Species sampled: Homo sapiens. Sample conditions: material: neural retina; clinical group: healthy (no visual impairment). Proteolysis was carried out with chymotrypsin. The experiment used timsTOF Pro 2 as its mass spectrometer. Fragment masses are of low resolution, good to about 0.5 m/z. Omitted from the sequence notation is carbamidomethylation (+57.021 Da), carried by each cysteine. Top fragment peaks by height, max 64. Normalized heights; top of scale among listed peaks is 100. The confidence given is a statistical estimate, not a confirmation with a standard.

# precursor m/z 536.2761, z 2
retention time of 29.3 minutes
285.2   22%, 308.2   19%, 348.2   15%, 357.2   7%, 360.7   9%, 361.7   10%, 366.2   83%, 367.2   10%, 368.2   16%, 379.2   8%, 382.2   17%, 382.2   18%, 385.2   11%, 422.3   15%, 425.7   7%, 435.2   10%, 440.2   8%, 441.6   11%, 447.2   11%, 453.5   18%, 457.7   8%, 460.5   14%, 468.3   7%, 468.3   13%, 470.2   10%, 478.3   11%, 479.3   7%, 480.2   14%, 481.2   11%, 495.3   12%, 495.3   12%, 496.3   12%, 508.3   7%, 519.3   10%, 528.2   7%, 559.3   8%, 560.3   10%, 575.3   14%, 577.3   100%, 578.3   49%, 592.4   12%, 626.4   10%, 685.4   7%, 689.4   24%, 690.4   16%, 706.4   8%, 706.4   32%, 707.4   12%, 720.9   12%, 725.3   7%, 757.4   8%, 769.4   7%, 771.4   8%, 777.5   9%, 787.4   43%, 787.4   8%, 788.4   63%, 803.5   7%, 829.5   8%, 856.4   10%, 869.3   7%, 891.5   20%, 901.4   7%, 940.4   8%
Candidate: GLNPLPNPSY
Chance of being right: 0.99
Elemental formula: C49H74N12O15
Protein match: Alpha-internexin (INA, Q16352)
Position in protein: 416-425
Species: Homo sapiens
Cleavage: one end was not made by the enzyme
Stretches of unproven order: G1-L2, S9-Y10
Fragment matches: y3+ (366.2); y4+ (480.2); y5+ (577.3); y6+ (690.4); y7+ (787.4); y8+ (901.4); b3+ (285.2); b4+ (382.2); b5+ (495.3); b6+ (592.4); b7+ (706.4); b8+ (803.5); y3-H2O+ (348.2); y5-H2O+ (559.3); y7-H2O+ (769.4); b5-NH3+ (478.3); b6-NH3+ (575.3); b7-NH3+ (689.4); y3+ isotope (367.2); y5+ isotope (578.3); b7+ isotope (707.4)